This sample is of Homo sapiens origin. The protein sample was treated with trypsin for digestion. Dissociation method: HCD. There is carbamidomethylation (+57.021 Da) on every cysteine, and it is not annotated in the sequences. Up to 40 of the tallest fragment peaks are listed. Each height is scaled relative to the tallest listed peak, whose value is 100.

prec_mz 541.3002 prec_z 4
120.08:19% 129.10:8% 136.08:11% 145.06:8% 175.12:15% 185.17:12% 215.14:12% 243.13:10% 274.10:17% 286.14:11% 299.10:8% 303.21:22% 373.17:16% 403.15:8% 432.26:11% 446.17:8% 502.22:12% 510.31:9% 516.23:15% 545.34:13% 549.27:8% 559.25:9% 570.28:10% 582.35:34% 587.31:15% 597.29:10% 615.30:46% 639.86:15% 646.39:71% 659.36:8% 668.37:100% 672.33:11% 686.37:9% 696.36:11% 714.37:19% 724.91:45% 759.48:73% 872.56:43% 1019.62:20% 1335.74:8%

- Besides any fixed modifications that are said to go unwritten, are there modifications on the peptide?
  No.

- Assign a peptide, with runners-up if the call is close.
  LESGEVVIGDGSFLITLEKR
Conf.: near certain, 99%

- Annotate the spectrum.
  immonium F at 120.08, int. SG at 145.06, y1 at 175.12, a2 at 215.14, b2 at 243.13, int. ESG at 274.10, int. GEV at 286.14, y2 at 303.21, int. SGEV at 373.17, int. ESGE at 403.15, y3 at 432.26, y8(2+) at 510.31, b5 at 516.23, y4 at 545.34, y10(2+) at 582.35, a6 at 587.31, b6-H2O at 597.29, b6 at 615.30, y11(2+) at 639.86, y5 at 646.39, y12-H2O(2+) at 659.36, y12(2+) at 668.37, a7 at 686.37, b7-H2O at 696.36, b7 at 714.37, y13(2+) at 724.91, y6 at 759.48, y7 at 872.56, y8 at 1019.62, y12 at 1335.74

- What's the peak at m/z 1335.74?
  The peak at m/z 1335.74 is assigned to y12, which represents the last 12 residues (GDGSFLITLEKR), charge 1+.

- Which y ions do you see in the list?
  y1, y2, y3, y4, y5, y6, y7, y8, y10, y11, y12 and y13.

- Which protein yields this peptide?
  S-methylmethionine--homocysteine S-methyltransferase BHMT2 (BHMT2, Q9H2M3), residues 17 to 36.

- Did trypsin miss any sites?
  The count is 1, after K19.